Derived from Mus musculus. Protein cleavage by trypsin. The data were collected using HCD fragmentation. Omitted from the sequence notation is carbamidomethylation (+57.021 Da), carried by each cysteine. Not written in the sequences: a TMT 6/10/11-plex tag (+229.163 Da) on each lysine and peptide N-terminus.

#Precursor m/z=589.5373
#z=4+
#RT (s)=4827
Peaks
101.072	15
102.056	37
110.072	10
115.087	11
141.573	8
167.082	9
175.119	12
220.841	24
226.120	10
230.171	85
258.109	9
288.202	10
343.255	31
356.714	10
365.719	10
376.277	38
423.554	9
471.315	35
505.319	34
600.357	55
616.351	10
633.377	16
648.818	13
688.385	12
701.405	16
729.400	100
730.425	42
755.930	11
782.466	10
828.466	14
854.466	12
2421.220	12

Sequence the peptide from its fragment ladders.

The neutral mass calculated from the precursor m/z 589.5373 and charge 4+ is 2354.120 Da.

The y ions, taken from the C-terminus, build up from water plus a proton (19.018):
y1 376.277: +357.259 = K(+229.16)
y2 505.319: +129.042 = E
y3 633.377: +128.058 = Q
y4 730.425: +97.048 = P
MH+ - last y ion: 1624.70 = a gap that this step does not resolve

b ladder from the N-terminus, baseline proton = 1.007:
b1 343.255: +342.248 = L/I with the terminal +229.16
b2 471.315: +128.060 = Q
b3 600.357: +129.042 = E
b4 729.400: +129.043 = E
b5 828.466: +99.066 = V

From b 828.466, y 730.425 and the neutral mass: 797.24 = a gap that this step does not resolve

From these steps alone: LQEEV{797.24}PQEK. Any L could be I.

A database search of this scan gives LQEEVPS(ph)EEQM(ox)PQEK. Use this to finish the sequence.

Gap 797.24 -> PS(ph)EEQM(ox) (797.230)
The peptide's calculated mass is 2354.112 Da.

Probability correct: 0.99
What each peak is: 101.072: immonium Q, 102.056: immonium E, 226.120: int PQ, 230.171: cleaved tag, 258.109: int QE, 343.255: b1, 356.714: y4-18(2+), 365.719: y4(2+), 376.277: y1, 471.315: b2, 505.319: y2, 600.357: b3, 616.351: y3-17, 633.377: y3, 701.405: a4, 729.400: b4, 730.425: y4, 828.466: b5